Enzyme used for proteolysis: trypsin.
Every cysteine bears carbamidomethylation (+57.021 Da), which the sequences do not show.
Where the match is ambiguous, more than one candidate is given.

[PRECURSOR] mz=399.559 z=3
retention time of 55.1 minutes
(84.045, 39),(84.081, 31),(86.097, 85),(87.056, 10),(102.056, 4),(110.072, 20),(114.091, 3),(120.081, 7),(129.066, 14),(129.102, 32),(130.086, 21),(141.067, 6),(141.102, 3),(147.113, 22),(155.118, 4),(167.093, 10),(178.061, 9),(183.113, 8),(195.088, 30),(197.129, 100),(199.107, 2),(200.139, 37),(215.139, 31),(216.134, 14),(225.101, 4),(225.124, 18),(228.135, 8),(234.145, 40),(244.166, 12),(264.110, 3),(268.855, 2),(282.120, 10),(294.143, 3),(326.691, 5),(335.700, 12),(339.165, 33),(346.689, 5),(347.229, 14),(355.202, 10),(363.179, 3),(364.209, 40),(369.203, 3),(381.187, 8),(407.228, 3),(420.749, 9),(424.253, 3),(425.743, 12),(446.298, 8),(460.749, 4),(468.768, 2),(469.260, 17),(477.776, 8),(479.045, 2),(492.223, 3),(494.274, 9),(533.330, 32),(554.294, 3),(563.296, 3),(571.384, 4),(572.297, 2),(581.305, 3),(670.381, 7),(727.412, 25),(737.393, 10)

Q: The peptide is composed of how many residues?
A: 11 amino acid residues.

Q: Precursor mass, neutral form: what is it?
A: First m/z − 1.00728, then × 3: 1195.655 Da.

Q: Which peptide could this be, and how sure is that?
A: ELNIGHSVISK
Assignment confidence: very strong, 99%

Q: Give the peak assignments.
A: Imm-L/I (86.097), y7++ (364.209), y2 (234.145), Imm-E-H2O (84.045), internal-LN-CO (200.139), b3-H2O (339.165), y1-H2O (129.102), y5 (533.330), Imm-K-NH3 (84.081), a2 (215.139), internal-GH (195.088), y7 (727.412), y1 (147.113), y1-NH3 (130.086), Imm-H (110.072), b2-H2O (225.124), y9-NH3++ (469.260), y3 (347.229), y2-H2O (216.134), y6++ (335.700), Imm-N (87.056), internal-GHS (282.120), y7-H2O++ (355.202), internal-GH-CO (167.093), y8++ (420.749), internal-LN (228.135), y9++ (477.776), y4 (446.298), internal-GHSV (381.187), y6-H2O++ (326.691), a1 (102.056), internal-GHS-H2O (264.110), y9-H2O++ (468.768)

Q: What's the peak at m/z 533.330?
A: m/z 533.330 is due to y5, that is, the last 5 residues (SVISK), charge 1+.